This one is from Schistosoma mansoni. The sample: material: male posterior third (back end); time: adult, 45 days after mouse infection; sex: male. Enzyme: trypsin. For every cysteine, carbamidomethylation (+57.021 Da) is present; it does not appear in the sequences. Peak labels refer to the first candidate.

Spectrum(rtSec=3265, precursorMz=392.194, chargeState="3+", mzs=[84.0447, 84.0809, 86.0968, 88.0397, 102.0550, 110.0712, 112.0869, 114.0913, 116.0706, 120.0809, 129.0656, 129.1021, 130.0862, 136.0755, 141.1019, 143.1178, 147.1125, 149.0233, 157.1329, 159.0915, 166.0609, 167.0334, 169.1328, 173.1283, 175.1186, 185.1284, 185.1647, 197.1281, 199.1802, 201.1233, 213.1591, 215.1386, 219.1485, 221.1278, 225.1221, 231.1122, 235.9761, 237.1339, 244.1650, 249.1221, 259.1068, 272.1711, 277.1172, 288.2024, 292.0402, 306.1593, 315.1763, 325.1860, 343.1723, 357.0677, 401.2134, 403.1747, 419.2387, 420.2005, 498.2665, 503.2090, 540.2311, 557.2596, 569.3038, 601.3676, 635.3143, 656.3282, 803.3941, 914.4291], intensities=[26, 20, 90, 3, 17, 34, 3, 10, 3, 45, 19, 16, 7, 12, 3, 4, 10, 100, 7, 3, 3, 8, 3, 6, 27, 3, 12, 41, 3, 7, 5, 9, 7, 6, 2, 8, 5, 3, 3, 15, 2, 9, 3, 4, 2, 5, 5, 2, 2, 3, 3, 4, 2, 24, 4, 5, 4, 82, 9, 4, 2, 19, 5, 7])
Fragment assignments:
175.12: y(1) +R
306.16: y(2) +M
420.20: y(3) +N
557.26: y(4) +H
656.33: y(5) +V
803.39: y(6) +F
403.17: y(3)-NH3
540.23: y(4)-NH3
914.43: y(7)-H2O
225.12: b(2)-H2O
102.06: a(1)
215.14: a(2)
237.13: internal VH
249.12: internal EF-CO
259.11: internal EF-H2O
277.12: internal EF
84.04: immonium E-H2O
86.10: immonium L/I
110.07: immonium H
112.09: immonium R-NH3
120.08: immonium F
Peptide matches:
1. EIEFVHNMR | almost certain
PTMs: none
Calculated monoisotopic mass: 1173.5601 Da
Bonds covered: 6 of 8
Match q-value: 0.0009
Observed mass: 1173.560 Da